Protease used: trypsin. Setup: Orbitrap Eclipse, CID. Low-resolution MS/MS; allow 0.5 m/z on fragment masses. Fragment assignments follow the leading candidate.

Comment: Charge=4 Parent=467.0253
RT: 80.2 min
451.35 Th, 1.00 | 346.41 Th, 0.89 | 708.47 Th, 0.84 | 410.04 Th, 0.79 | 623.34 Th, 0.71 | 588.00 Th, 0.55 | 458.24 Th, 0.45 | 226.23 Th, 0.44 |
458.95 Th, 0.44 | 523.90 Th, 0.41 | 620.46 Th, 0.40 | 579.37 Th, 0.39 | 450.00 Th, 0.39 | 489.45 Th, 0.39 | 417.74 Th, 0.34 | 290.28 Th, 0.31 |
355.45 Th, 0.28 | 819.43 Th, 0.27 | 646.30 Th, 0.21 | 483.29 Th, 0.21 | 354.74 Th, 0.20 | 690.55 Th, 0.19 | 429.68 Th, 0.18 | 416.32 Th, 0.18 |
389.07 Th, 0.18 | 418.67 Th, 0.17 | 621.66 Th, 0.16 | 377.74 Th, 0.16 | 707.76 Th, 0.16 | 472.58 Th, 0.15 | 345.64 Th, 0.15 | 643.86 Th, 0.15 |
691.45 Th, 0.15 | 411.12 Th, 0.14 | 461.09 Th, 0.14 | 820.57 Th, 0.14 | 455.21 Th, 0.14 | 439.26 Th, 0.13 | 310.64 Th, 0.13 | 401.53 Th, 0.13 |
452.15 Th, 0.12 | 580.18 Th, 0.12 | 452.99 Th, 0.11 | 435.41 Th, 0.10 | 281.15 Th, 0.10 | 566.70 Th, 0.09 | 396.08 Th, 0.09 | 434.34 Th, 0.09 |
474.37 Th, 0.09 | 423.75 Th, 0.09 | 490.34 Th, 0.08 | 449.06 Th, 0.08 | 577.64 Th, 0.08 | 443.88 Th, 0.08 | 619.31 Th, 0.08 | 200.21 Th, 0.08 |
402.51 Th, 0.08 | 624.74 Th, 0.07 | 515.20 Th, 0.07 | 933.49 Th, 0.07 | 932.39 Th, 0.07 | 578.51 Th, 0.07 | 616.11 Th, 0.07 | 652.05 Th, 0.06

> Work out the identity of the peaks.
[(226.23, "y1(2+)"), (290.28, "y2(2+)"), (354.74, "y3(2+)"), (410.04, "b5(2+)"), (434.34, "y1-NH3"), (451.35, "y1"), (452.15, "y1 13C"), (489.45, "b2"), (490.34, "b2 13C"), (523.90, "y6(2+)"), (579.37, "y2"), (580.18, "y2 13C"), (588.00, "y7(2+)"), (620.46, "b3"), (623.34, "y8(2+)"), (643.86, "b9(2+)"), (708.47, "y3"), (819.43, "b5 or y4-NH3"), (933.49, "y5")]

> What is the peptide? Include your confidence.
(+304.21)-AIMAQLPQEQK(+304.21) - almost certain

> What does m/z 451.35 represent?
m/z 451.35 is identified as y1, representing the last residue (K), charge 1+.